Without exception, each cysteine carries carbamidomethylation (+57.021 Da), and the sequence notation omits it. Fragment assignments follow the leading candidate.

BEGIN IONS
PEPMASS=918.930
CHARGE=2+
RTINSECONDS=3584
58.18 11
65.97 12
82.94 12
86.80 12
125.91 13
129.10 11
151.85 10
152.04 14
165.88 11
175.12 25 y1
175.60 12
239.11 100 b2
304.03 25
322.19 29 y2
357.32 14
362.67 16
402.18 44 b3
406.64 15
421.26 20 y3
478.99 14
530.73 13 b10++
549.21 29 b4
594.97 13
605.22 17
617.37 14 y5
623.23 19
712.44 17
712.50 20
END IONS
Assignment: THYM[+15.9949]SGGNVPCPVVFR
Conf.: 0.99
PTMs: oxidation on M4
Backbone bonds with an ion: 8 of 15
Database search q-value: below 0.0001
Protein match: Pyruvate dehydrogenase E1 component subunit beta (CNAG_05059, J9VJC0)
Taxon: Cryptococcus neoformans

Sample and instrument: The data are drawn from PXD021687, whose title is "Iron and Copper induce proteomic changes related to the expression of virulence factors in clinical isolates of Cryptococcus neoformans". The sample derives from Cryptococcus neoformans VNI. Recorded for this sample: strain: clinical isolate 2807 (VNI); material: cytoplasmic protein extract of yeast cells; medium: minimal medium. The digestion used trypsin. Tandem mass spectra were obtained on Q Exactive HF.